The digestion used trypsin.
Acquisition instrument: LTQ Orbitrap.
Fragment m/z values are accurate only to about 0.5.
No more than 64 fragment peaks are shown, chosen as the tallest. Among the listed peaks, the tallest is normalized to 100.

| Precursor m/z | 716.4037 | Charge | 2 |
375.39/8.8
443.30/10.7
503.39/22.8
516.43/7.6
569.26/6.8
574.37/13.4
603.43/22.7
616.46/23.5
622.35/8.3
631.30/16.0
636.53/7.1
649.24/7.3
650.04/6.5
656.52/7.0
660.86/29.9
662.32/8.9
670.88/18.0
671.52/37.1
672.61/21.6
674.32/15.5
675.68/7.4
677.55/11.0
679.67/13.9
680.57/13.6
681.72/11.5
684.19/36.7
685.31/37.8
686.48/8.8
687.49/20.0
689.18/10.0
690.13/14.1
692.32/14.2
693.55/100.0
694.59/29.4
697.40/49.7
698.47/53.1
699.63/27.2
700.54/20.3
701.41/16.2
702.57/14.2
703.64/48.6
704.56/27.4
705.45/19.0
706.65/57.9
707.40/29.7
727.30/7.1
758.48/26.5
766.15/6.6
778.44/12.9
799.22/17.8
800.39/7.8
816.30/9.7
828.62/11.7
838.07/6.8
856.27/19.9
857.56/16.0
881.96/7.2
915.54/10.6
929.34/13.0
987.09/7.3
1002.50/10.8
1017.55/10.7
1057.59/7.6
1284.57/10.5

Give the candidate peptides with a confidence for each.
1. ILTSC[Carbamidomethyl]VAAIQSIR: 0.99

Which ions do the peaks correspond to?
y3 = 375.39 | y4 = 503.39 | y11++ = 603.43 | y5 = 616.46 | b6-H2O = 656.52 | b6 = 674.32 | y6 = 687.49 | b7-H2O = 727.30 | y7 = 758.48 | b8 = 816.30 | y8 = 857.56 | y9 = 1017.55 | b10 = 1057.59

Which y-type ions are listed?
y3, y4, y5, y6, y7, y8, y9 and y11.

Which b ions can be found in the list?
b6, b8 and b10.

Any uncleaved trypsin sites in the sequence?
The peptide contains none.

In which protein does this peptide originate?
2',3'-cyclic-nucleotide 3'-phosphodiesterase (CPD1, P53314), residues 57 to 69.